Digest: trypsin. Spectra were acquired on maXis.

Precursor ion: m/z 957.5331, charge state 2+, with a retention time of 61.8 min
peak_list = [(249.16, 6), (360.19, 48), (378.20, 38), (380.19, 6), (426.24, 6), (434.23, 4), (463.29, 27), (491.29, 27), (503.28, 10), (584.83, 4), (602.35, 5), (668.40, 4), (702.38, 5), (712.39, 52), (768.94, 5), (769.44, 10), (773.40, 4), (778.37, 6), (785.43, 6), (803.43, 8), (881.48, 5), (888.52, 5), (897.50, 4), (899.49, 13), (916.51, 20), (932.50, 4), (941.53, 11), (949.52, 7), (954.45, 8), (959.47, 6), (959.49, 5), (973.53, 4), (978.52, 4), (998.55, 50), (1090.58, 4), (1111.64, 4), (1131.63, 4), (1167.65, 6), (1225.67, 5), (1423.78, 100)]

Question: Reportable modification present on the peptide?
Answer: None to report.

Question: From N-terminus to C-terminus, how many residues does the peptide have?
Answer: Length: 17 residues.

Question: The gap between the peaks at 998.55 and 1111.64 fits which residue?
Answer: The observed gap, 113.09, agrees with the residue mass of leucine or isoleucine (L/I), 113.08.

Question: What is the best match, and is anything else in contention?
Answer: LTYLPTNIGPELVNLEK
Reliability: 0.99

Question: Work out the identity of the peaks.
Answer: 1423.78 [y13]; 712.39 [y13++]; 998.55 [y9]; 360.19 [b3-H2O]; 378.20 [b3]; 463.29 [a4]; 491.29 [b4]; 916.51 [b8]; 899.49 [b8-NH3]; 941.53 [y8]; 503.28 [y4]; 803.43 [b7]; 426.24 [int. LPTN]; 888.52 [a8]; 768.94 [y14++]; 1225.67 [y11]; 602.35 [y5]; 973.53 [b9]; 1111.64 [y10]

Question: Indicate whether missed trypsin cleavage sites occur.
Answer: No site was missed.

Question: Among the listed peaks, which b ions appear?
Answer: b3, b4, b7, b8 and b9.